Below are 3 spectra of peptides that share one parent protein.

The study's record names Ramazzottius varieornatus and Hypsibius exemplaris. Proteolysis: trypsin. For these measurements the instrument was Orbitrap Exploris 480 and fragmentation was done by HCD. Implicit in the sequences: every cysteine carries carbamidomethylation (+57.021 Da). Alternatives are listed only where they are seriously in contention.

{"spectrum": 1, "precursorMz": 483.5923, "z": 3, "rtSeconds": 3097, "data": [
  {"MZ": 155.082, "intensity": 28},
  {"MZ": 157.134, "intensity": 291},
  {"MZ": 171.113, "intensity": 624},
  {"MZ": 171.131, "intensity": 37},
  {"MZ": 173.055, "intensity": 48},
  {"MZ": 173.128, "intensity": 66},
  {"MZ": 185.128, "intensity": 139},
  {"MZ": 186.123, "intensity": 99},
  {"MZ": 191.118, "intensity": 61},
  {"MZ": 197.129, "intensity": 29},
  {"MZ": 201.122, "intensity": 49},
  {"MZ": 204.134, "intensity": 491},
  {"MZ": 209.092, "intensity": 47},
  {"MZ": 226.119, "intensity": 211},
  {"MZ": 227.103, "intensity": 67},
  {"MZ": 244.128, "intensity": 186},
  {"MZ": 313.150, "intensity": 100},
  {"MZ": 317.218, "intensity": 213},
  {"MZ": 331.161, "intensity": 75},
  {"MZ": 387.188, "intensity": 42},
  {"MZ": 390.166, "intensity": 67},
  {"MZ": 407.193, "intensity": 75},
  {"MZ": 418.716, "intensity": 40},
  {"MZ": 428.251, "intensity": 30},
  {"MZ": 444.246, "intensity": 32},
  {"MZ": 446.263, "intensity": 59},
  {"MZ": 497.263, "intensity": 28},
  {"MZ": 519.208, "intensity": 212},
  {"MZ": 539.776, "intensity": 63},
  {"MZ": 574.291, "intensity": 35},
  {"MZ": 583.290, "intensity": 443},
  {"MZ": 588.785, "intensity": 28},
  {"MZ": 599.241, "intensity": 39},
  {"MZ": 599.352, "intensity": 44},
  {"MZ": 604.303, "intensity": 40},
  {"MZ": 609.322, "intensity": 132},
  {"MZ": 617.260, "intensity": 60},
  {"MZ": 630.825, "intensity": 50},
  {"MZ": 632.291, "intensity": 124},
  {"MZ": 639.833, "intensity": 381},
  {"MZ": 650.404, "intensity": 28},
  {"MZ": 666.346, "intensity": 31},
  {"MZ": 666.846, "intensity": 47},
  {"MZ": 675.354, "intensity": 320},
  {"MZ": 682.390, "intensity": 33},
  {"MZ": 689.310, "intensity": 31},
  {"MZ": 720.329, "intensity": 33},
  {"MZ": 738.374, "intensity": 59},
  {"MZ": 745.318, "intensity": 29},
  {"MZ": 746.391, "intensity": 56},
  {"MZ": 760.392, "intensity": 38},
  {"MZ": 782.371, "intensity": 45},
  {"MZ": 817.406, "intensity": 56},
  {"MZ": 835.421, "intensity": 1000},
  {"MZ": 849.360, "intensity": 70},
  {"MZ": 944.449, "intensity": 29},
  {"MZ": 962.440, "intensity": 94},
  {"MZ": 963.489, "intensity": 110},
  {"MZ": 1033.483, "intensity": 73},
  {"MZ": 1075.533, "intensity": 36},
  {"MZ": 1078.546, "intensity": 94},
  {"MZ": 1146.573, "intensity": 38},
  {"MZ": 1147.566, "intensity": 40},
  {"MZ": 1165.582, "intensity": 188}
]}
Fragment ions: y2 = 204.134 | y3 = 317.218 | y4 = 446.263 | y5 = 609.322 | y6 = 738.374 | y7 = 835.421 | y9 = 1078.546 | y9^2 = 539.776 | y10 = 1165.582 | y10^2 = 583.290 | y11^2 = 639.833 | y12^2 = 675.354 | b2 = 171.113 | y2-H2O = 186.123 | y4-H2O = 428.251 | y7-H2O = 817.406 | y10-H2O = 1147.566 | y10-H2O^2 = 574.291 | y11-H2O^2 = 630.825 | y12-H2O^2 = 666.346 | y12-NH3^2 = 666.846 | int. AL-CO = 157.134 | int. LS-CO = 173.128 | int. AL = 185.128 | int. LS = 201.122 | int. PE-H2O = 209.092 | int. PE = 227.103 | int. DK = 244.128 | int. SDK-H2O = 313.150 | int. SDK = 331.161 | int. ALSD = 387.188 | int. PEY = 390.166 | int. LSDK = 444.246 | int. PEYE = 519.208 | int. PEYEI = 632.291 | int. PEYEIG = 689.310
Candidate peptides: {"VALSDKPEYEIGK": 0.99}

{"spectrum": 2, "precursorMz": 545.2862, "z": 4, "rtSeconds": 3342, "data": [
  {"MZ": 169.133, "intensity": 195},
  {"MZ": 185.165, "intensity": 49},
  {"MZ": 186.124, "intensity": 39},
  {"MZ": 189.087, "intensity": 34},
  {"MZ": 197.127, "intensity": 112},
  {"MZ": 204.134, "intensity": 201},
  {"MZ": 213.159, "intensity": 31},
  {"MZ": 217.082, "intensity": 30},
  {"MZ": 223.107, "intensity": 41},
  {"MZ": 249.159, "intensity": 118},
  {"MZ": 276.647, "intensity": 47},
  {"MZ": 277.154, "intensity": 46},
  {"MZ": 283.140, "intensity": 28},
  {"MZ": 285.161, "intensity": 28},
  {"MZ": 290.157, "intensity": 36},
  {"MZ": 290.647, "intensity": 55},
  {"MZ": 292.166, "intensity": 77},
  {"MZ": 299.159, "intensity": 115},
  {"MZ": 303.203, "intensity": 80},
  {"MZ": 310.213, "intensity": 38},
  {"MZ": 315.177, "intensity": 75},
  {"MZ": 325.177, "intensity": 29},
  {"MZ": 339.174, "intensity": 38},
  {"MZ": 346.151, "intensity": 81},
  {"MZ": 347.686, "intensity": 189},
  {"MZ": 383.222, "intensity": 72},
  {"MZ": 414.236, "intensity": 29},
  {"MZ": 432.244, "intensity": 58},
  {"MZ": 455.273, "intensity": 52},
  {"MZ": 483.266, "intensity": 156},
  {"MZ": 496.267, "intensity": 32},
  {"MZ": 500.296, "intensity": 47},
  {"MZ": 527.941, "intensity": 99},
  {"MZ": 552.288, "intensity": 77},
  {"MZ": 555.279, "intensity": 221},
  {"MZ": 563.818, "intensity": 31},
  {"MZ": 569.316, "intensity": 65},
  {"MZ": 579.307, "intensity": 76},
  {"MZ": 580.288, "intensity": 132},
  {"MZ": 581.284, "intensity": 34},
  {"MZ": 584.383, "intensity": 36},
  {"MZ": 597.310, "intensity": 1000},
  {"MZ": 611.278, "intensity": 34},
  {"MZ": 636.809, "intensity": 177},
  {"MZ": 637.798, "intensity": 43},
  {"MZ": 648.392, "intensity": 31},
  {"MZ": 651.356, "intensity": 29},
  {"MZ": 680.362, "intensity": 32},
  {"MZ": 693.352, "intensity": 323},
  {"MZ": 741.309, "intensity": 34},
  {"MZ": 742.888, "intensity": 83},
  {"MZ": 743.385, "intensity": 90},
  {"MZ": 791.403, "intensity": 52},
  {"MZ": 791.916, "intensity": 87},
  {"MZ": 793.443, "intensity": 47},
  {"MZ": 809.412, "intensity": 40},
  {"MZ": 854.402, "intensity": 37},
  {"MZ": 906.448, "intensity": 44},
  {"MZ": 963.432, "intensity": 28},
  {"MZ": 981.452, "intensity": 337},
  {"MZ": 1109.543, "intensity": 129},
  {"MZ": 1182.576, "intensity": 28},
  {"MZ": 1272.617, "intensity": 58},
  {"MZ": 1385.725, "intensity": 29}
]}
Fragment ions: y2 = 204.134 | y3 = 303.203 | y4 = 432.244 | y5 = 579.307 | y5^2 = 290.157 | y6 = 680.362 | y7 = 809.412 | y9 = 981.452 | y10 = 1109.543 | y10^2 = 555.279 | y11 = 1272.617 | y11^2 = 636.809 | y12^2 = 693.352 | y13^2 = 742.888 | y14^2 = 791.403 | y14^3 = 527.941 | b3 = 315.177 | b5 = 483.266 | b6 = 597.310 | b6^2 = 299.159 | b7^2 = 347.686 | b8 = 793.443 | y2-H2O = 186.124 | y4-H2O = 414.236 | y9-H2O = 963.432 | b6-NH3 = 580.288 | b6-NH3^2 = 290.647 | b7-NH3^2 = 339.174 | a5 = 455.273 | a6 = 569.316 | int. PV-CO = 169.133 | int. VI-CO = 185.165 | int. PV = 197.127 | int. VI = 213.159 | int. IY-CO = 249.159 | int. IY = 277.154 | int. PAN = 283.140 | int. YK = 292.166 | int. PVI = 310.213 | y13^2 13C = 743.385
Candidate peptides: {"TGRPANPVIYKGDETFEVGK": 0.99}

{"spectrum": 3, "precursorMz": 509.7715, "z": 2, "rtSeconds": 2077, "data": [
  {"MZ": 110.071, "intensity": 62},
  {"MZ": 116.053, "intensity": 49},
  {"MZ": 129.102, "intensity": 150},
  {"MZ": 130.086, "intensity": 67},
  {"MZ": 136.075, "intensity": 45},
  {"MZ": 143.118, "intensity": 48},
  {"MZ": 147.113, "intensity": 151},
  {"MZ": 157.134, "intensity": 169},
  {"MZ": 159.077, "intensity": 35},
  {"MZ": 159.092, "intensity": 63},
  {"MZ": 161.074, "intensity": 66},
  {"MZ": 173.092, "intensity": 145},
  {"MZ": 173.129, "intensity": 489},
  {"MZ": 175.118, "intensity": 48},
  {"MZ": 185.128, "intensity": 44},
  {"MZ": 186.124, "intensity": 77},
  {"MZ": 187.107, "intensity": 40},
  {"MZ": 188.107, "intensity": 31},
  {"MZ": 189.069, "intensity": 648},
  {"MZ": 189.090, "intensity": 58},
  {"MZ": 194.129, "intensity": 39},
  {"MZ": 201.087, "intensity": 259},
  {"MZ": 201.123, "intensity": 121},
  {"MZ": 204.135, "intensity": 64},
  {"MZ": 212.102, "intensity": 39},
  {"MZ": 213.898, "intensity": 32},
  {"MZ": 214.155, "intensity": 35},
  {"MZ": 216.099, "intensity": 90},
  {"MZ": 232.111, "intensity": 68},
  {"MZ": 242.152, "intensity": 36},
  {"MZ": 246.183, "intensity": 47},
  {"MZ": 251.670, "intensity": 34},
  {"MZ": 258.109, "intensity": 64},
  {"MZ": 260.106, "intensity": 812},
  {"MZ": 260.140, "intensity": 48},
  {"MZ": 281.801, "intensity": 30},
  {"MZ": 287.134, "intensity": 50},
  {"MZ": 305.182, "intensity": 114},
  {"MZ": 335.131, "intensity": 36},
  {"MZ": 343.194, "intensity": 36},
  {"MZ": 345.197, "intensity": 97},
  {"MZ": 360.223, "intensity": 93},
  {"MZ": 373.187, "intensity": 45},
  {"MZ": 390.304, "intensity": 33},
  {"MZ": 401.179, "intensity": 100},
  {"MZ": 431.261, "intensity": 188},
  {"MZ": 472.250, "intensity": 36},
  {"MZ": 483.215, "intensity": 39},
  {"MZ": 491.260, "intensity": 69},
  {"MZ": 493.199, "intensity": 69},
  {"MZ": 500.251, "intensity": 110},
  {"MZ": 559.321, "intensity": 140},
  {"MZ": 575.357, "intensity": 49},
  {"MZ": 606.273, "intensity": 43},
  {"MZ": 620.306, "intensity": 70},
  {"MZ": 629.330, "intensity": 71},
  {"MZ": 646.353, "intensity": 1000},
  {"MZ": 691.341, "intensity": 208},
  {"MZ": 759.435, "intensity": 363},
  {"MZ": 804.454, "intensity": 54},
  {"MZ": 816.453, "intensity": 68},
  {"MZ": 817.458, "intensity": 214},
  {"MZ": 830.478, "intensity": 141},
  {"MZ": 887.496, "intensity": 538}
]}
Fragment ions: y1 = 147.113 | y2 = 246.183 | y3 = 360.223 | y4 = 431.261 | y5 = 559.321 | y6 = 646.353 | y7 = 759.435 | y8 = 830.478 | y9 = 887.496 | b2 = 189.069 | b3 = 260.106 | b4 = 373.187 | y1-H2O = 129.102 | y1-NH3 = 130.086 | y3-NH3 = 343.194 | y6-NH3 = 629.330 | a2 = 161.074 | a3 = 232.111 | a4 = 345.197 | int. AI-CO = 157.134 | int. IS-CO = 173.129 | int. AI = 185.128 | int. IS = 201.123 | int. SQ = 216.099 | int. GAI = 242.152 | int. SQA = 287.134 | int. SQAN = 401.179
Candidate peptides: {"MGAISQANVK": 0.99}

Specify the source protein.
transketolase (RvY_05085-1, A0A1D1V0K1, Ramazzottius varieornatus).

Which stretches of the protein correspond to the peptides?
VALSDKPEYEIGK (312-324), MGAISQANVK (413-422), TGRPANPVIYKGDETFEVGK (483-502).

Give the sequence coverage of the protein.
They cover 43 of 638 residues (7%).